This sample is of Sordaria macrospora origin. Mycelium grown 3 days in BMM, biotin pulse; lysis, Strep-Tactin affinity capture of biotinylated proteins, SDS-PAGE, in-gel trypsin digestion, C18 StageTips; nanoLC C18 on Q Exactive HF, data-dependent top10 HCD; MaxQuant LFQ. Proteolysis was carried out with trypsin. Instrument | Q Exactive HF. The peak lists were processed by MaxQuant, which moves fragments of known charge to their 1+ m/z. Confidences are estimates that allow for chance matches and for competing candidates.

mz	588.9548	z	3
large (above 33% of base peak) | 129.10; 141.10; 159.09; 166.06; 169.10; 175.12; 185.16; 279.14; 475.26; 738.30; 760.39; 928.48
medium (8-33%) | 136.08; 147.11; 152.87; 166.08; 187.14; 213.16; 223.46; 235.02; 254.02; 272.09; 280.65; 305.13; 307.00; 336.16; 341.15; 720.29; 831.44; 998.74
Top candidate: [Formyl]-HIGADTDVPAGDIGVGSR
Probability: 0.90
Modified residues: formylation on the N-terminus; Formula: C73H117N23O28; Calculated monoisotopic mass: 1763.8438 Da; Precursor error: -0.7 ppm; Share of listed intensity explained: 65%; Cleavages seen: 9 of 17; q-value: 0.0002; Source protein: Glutamate dehydrogenase (SMACR_07546, A0A8S9A0U9); Residues: 143-160; Taxon: Sordaria macrospora; Order not shown by the fragments: A4-D7, G11-I13, G14-S17
Peak annotations:
int PA-CO 141.10
b1 166.06
int PA 169.10
y1 175.12
b2 279.14
b3 336.16
int PAGD 341.15
y5 475.26
b7-H2O 720.29
b7 738.30
y8 760.39
y9 831.44
y10 928.48